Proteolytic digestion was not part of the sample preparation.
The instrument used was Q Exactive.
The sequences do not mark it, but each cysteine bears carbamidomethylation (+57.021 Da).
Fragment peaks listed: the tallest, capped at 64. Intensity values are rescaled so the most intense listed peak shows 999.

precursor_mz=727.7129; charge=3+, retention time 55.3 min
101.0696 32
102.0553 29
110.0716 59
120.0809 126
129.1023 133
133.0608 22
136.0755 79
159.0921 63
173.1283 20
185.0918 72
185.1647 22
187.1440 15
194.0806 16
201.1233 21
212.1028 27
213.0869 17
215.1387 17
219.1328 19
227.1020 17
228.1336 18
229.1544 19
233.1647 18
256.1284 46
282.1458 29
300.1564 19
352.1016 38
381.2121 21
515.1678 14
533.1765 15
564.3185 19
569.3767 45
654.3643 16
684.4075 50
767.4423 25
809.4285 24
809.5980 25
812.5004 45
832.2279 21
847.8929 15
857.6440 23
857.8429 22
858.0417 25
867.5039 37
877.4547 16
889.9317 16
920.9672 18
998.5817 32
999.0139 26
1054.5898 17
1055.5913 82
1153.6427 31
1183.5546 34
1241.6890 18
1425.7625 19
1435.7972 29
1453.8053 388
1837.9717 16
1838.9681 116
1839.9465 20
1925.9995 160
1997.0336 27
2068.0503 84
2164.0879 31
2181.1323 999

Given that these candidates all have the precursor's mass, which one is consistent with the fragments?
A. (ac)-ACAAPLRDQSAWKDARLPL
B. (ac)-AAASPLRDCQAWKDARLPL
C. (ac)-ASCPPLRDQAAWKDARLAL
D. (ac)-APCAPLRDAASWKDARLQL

Select B ((ac)-AAASPLRDCQAWKDARLPL). b and y ions matched in the spectrum: 7 for A, 13 for B, 1 for C and 1 for D.

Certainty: almost certain, 99%
Fragment assignments:
m/z 2181.13: prec
m/z 1926.00: y(16)
m/z 1838.97: y(15)
m/z 2068.05: y(18)
m/z 185.09: b(2)
m/z 159.09: immonium W
m/z 684.41: y(6)
m/z 256.13: b(3)
m/z 569.38: y(5)
m/z 812.50: y(7)
m/z 1183.55: b(11)
m/z 101.07: immonium Q
m/z 998.58: y(8)
m/z 1997.03: y(17)
m/z 999.01: y(17)++
m/z 229.15: y(2)
m/z 228.13: a(3)